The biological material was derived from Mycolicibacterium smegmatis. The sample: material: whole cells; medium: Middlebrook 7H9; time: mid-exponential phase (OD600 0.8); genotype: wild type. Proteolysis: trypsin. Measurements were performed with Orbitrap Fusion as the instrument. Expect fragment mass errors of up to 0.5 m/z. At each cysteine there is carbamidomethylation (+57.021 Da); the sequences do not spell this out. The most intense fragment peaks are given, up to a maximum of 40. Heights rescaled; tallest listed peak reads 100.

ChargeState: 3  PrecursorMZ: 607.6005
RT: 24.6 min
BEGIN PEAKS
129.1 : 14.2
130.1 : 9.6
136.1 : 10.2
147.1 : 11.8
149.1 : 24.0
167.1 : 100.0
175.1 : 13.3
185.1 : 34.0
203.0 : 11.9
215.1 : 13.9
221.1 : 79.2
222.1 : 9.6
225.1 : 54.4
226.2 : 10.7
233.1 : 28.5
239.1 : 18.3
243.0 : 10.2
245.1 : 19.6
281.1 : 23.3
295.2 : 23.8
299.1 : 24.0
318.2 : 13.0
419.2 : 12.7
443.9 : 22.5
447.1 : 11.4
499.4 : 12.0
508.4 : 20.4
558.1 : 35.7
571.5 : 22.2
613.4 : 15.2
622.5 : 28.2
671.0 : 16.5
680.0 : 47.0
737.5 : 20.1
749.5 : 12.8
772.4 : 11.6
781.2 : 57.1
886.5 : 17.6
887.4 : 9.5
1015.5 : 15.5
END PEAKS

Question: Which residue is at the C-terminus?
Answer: Lysine, K.

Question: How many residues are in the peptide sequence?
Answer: 15 residues in total.

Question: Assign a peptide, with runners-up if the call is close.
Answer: EMSDDEVEHNRFNAK (confidence 99%)

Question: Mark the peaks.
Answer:
m/z 167.1: y3(2+)
m/z 781.2: y13(2+)
m/z 680.0: y11(2+)
m/z 558.1: y9(2+)
m/z 233.1: a2
m/z 622.5: y10(2+)
m/z 443.9: y7(2+)
m/z 508.4: y8(2+)
m/z 737.5: y12(2+)
m/z 886.5: y7
m/z 1015.5: y8
m/z 613.4: y10-H2O(2+)
m/z 129.1: y1-H2O
m/z 318.2: y5(2+)
m/z 749.5: y6
m/z 499.4: y8-H2O(2+)
m/z 147.1: y1
m/z 243.0: b2-H2O
m/z 887.4: y7 iso1